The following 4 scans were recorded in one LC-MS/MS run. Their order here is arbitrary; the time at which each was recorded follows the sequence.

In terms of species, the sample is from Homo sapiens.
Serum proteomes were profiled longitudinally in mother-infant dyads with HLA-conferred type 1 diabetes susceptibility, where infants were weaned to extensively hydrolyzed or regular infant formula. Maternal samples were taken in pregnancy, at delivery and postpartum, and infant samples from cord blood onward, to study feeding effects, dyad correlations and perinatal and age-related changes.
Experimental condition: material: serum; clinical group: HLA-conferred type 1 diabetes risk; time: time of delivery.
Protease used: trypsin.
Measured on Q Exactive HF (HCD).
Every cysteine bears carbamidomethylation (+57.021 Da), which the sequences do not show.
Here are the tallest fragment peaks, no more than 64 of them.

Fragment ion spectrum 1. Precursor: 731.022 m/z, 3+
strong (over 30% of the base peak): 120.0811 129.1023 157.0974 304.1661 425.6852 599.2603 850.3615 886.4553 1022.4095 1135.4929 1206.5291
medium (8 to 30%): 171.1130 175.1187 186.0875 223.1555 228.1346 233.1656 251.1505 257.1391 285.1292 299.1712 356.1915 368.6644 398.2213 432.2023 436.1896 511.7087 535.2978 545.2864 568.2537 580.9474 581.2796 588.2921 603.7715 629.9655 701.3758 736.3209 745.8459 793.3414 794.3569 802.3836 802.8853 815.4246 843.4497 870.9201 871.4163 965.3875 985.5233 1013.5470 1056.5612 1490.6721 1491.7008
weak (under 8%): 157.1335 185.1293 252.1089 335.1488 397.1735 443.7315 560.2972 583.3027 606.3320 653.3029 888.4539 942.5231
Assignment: [+43.0058]-IFFHLNAVALGDGGHYTCR
Chance of being right: 90%
Peak assignments: 120.08 is imm. F | 129.10 is a1 | 157.10 is b1 | 157.13 is int AL-CO | 171.11 is int AV | 175.12 is y1 | 185.13 is int AL | 186.09 is int NA | 223.16 is int HL-CO | 228.13 is int LN | 251.15 is int HL | 252.11 is int GGH | 299.17 is int LNA | 304.17 is b2 | 335.15 is y2 | 356.19 is int NAVA | 368.66 is y5++ | 397.17 is y6++ | 398.22 is int FHL | 425.69 is y7++ | 432.20 is int FFH | 443.73 is b7++ | 511.71 is y9++ | 545.29 is int FFHL | 560.30 is a4 | 568.25 is y10++ | 580.95 is y16+++ | 581.28 is y16+++ 13C | 588.29 is b4 | 599.26 is y4 | 603.77 is y11++ | 629.97 is y17+++ | 653.30 is y12++ | 701.38 is b5 | 736.32 is y5 | 745.85 is y14++ | 793.34 is y6 | 802.38 is y15++ | 802.89 is y15++ 13C | 815.42 is b6 | 850.36 is y7 | 870.92 is y16++ | 871.42 is y16++ 13C | 886.46 is b7 | 965.39 is y8 | 985.52 is b8 | 1022.41 is y9 | 1056.56 is b9 | 1135.49 is y10 | 1206.53 is y11 | 1490.67 is y14
RT: 37.4 min

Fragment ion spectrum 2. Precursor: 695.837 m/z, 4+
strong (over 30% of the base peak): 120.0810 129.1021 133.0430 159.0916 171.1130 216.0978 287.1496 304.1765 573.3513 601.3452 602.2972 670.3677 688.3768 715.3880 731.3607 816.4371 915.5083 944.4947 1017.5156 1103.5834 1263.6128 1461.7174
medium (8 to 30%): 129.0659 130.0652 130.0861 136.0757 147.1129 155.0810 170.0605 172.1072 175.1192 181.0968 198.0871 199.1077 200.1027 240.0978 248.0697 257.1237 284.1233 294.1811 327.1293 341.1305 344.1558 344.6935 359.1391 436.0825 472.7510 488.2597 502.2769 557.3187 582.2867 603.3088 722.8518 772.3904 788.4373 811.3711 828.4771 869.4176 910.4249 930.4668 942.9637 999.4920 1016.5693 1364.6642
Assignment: FRPTVSQQQSCPTCSTSLLNGHFK
Chance of being right: 99%
Peak assignments: 120.08 is imm. F | 129.10 is y1-H2O | 130.09 is y1-NH3 | 133.04 is imm. C(cam) | 147.11 is y1 | 171.11 is int PT-CO | 181.10 is int PT-H2O | 198.09 is int SQ-H2O | 199.11 is int PT | 216.10 is int SQ | 248.07 is int SC | 257.12 is int QQ | 287.15 is b2-NH3 | 294.18 is y2 | 304.18 is b2 | 341.13 is int CPT-H2O | 344.16 is int SQQ | 344.69 is b6++ | 359.14 is int CPT | 472.75 is b8++ | 488.26 is y4 | 502.28 is b4 | 573.35 is a5 | 601.35 is b5 | 670.37 is b6-H2O | 688.38 is b6 | 715.39 is y6 | 722.85 is y13-NH3++ | 731.36 is y13++ | 788.44 is a7 | 811.37 is y14++ | 816.44 is b7 | 828.48 is y7 | 915.51 is y8 | 944.49 is b8 | 1103.58 is y10 | 1263.61 is y11 | 1364.66 is y12 | 1461.72 is y13
RT: 24.5 min

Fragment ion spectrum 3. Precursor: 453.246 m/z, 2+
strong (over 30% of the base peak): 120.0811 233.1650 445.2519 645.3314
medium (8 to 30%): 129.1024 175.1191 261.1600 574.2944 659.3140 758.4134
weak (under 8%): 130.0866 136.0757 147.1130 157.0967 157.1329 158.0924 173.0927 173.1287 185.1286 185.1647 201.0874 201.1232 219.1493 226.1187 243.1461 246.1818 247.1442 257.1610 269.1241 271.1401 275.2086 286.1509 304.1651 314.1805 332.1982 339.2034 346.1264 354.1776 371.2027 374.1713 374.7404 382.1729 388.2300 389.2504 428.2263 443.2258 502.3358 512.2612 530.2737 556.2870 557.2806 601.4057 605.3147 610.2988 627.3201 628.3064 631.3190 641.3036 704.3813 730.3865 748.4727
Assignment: FLAEGGGVR
Chance of being right: 99%
Peak assignments: 120.08 is imm. F | 129.10 is int GV-CO | 157.10 is int GV | 157.13 is int LA-CO | 158.09 is y1-NH3 | 173.09 is int AE-CO | 175.12 is y1 | 185.13 is int LA | 201.09 is int AE | 233.17 is a2 | 243.15 is b2-H2O | 257.16 is y2-NH3 | 261.16 is b2 | 271.14 is int GGGV | 332.20 is b3 | 371.20 is y4-NH3 | 388.23 is y4 | 428.23 is y5-NH3 | 443.23 is b4-H2O | 445.25 is y5 | 556.29 is y6-H2O | 574.29 is y6 | 627.32 is y7-H2O | 628.31 is y7-NH3 | 645.33 is y7 | 758.41 is y8
RT: 16.2 min

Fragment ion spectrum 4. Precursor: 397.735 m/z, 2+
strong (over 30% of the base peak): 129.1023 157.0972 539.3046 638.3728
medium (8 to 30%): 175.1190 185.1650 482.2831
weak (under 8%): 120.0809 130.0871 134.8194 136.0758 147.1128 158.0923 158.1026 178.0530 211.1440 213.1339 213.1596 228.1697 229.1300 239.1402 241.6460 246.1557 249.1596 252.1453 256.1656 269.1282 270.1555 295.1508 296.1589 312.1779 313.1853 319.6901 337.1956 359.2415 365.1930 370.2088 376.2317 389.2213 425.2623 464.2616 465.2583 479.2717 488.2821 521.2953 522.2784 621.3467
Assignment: [+43.0058]-LVGGLHR
Chance of being right: 85%
Peak assignments: 129.10 is a1 | 157.10 is b1 | 158.09 is y1-NH3 | 158.10 is b1 13C | 175.12 is y1 | 228.17 is a2 | 241.65 is y4++ | 256.17 is b2 | 270.16 is y5++ | 295.15 is y2-NH3 | 312.18 is y2 | 313.19 is b3 | 319.69 is y6++ | 365.19 is int GGLH | 370.21 is b4 | 389.22 is p-NH3++ | 425.26 is y3 | 465.26 is y4-NH3 | 482.28 is y4 | 522.28 is y5-NH3 | 539.30 is y5 | 621.35 is y6-NH3 | 638.37 is y6
RT: 22.8 min